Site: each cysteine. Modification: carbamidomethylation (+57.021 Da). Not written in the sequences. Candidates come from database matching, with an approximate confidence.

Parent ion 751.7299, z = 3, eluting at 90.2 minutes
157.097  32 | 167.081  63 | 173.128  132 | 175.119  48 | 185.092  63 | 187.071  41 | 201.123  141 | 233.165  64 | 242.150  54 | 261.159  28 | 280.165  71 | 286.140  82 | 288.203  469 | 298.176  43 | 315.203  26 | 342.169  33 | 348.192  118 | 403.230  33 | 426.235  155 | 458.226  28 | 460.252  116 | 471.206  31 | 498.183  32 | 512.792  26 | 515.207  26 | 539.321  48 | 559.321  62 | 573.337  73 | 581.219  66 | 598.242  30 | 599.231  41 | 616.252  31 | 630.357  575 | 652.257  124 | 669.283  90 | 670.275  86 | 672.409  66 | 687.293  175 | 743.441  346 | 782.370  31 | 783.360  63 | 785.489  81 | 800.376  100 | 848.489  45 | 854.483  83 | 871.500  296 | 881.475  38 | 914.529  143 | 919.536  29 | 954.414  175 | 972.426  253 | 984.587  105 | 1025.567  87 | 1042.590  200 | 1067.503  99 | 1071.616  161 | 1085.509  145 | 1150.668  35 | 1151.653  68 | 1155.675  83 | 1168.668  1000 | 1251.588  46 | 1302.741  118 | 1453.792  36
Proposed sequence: QAEGETALGDLPSLQLGLGDLR, probability 99%
Modified residues: none | Precursor error: +1.3 ppm | Backbone bonds with an ion: 16 of 21 | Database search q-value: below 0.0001 | Protein match: Nucleoporin-interacting protein NIC96 (SMACR_02409, A0A8S8ZKL7) | Location: 233-254 | Taxon: Sordaria macrospora | Precursor neutral mass: 2252.168 Da | Order taken from the database: Q1-E5, G9-D10
Annotated peaks: internal PS-CO = 157.097, internal PS-H2O = 167.081, internal SL-CO = 173.128, y1 = 175.119, internal PS = 185.092, internal EG = 187.071, internal SL = 201.123, internal LQ = 242.150, internal LPS-H2O = 280.165, internal LGD = 286.140, y2 = 288.203, internal LPS = 298.176, y3 = 403.230, internal PSLQ = 426.235, y4 = 460.252, b5-NH3 = 498.183, b5 = 515.207, internal PSLQL = 539.321, y5 = 573.337, b6-H2O = 598.242, b6-NH3 = 599.231, b6 = 616.252, y6 = 630.357, b7-H2O = 669.283, b7 = 687.293, y7 = 743.441, b8-H2O = 782.370, b8 = 800.376, y8 = 871.500, b10-H2O = 954.414, b10 = 972.426, y9 = 984.587, b11-H2O = 1067.503, y10 = 1071.616, b11 = 1085.509, y11 = 1168.668, b13-H2O = 1251.588, y14 = 1453.792

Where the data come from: The specimen is from Sordaria macrospora. Sample details: strain: R19027 (wild type); genotype: wild type; genome: PRJNA391581; material: mycelium; time: 7 days; medium: BMM liquid medium; method: trypsin digestion, pH 8. The peptides result from digestion with trypsin.